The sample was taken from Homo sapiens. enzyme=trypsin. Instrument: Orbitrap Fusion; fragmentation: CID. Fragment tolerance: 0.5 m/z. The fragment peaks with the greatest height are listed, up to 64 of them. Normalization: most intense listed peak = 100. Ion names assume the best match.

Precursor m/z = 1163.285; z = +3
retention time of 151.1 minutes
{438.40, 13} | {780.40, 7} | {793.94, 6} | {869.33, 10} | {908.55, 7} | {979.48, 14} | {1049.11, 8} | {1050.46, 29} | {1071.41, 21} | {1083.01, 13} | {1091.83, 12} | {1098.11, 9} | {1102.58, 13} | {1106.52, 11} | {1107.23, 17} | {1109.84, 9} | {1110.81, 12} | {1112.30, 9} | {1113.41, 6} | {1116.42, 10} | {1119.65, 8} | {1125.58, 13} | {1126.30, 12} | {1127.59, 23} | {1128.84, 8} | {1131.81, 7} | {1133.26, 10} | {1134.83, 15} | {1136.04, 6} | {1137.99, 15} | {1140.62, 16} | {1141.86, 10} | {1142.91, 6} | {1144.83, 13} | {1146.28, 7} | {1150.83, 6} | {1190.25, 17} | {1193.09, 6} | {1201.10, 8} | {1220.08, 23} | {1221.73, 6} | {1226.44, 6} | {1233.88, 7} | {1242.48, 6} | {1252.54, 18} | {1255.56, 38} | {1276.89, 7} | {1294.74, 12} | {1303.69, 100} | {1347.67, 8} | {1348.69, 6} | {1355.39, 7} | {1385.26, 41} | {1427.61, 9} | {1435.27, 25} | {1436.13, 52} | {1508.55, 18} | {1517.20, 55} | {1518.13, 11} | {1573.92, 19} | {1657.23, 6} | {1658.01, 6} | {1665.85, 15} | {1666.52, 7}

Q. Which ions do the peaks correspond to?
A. y7 (780.40) | y19^3 (793.94) | y21^3 (869.33) | y8 (908.55) | y9 (979.48) | y10 (1050.46) | b16^2 (1071.41) | y26^3 (1083.01) | b17^2 (1106.52) | y18^2 (1133.26) | y19^2 (1190.25) | b19^2 (1220.08) | b20^2 (1255.56) | y12 (1276.89) | y21^2 (1303.69) | y13 (1347.67) | y13+i (1348.69) | y23^2 (1435.27) | b23^2 (1436.13) | b25^2 (1508.55) | y24^2 (1517.20) | b28^2 (1657.23)

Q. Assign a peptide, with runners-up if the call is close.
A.
  [Acetyl]-AAGTLYTYPENWRAFK[TMT6plex]ALIAAQYSGAQVR (prob. 99%)